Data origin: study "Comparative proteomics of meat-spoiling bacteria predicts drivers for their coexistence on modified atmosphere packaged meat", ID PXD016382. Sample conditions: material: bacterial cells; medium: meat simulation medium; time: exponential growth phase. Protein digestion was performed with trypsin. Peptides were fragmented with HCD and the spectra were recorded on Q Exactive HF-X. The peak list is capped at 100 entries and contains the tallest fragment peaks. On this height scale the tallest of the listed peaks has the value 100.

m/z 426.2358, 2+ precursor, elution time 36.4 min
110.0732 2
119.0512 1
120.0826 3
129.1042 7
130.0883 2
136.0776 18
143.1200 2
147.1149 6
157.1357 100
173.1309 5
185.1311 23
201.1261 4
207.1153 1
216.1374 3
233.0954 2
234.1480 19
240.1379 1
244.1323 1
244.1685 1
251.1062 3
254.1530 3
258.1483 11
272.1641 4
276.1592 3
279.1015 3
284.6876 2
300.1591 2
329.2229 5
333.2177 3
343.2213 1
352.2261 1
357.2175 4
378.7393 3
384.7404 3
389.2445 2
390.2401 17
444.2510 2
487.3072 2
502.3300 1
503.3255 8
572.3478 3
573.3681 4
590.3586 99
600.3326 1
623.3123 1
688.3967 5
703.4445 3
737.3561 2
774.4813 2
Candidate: YDALLEK
Match confidence: 90%
Formula: C39H62N8O13 | Theoretical neutral mass: 850.4436 Da | Precursor mass error: +15.7 ppm | Intensity explained: 16% | Cleavages seen: 6 of 6 | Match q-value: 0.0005 | Observed mass: 850.457 Da
Peak assignments: 136.08 (Imm-Y); 258.15 (y(2)-H2O); 129.10 (y(1)-H2O); 147.11 (y(1)); 688.40 (y(6)); 573.37 (y(5)); 276.16 (y(2)); 279.10 (b(2)); 251.11 (a(2)); 130.09 (y(1)-NH3); 389.24 (y(3)); 502.33 (y(4))